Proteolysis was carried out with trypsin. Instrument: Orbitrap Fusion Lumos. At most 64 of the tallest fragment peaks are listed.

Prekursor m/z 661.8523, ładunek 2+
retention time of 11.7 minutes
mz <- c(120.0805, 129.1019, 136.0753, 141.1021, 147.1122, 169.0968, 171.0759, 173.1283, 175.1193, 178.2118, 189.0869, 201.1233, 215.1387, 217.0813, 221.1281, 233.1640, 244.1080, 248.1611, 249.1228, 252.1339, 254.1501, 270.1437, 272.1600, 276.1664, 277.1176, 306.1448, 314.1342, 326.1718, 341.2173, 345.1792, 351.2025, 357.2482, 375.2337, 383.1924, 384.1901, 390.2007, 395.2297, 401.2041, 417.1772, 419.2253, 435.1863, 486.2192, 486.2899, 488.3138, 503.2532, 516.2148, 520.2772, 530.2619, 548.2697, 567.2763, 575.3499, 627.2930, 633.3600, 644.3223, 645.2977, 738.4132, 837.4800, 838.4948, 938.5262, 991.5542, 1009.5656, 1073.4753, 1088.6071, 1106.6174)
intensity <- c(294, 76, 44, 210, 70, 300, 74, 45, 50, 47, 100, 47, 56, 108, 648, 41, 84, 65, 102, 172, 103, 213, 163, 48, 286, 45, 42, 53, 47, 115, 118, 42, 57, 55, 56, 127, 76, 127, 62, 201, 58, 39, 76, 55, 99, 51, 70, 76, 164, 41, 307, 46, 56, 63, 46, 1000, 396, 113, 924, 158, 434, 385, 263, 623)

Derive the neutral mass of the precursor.
It is 1321.690 Da, since (m/z − 1.00728) × 2 gives that value.

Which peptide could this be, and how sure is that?
TDPATVYSLVTR (prob. 99%)

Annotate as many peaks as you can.
m/z 136.0753: Imm-Y
m/z 141.1021: internal-PA-28
m/z 169.0968: internal-PA
m/z 173.1283: internal-TV-28
m/z 175.1193: y(1)
m/z 189.0869: a(2)
m/z 201.1233: internal-TV
m/z 217.0813: b(2)
m/z 252.1339: internal-PAT-18
m/z 254.1501: internal-ATV-18
m/z 270.1437: internal-PAT
m/z 272.1600: internal-ATV
m/z 276.1664: y(2)
m/z 314.1342: b(3)
m/z 375.2337: y(3)
m/z 486.2192: b(5)
m/z 488.3138: y(4)
m/z 567.2763: b(6)-18
m/z 575.3499: y(5)
m/z 738.4132: y(6)
m/z 837.4800: y(7)
m/z 938.5262: y(8)
m/z 991.5542: y(9)-18
m/z 1009.5656: y(9)
m/z 1088.6071: y(10)-18
m/z 1106.6174: y(10)

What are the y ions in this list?
y1, y2, y3, y4, y5, y6, y7, y8, y9 and y10.

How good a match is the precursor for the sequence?
The theoretical value, m/z 661.8512, yields a relative error of +1.7 ppm.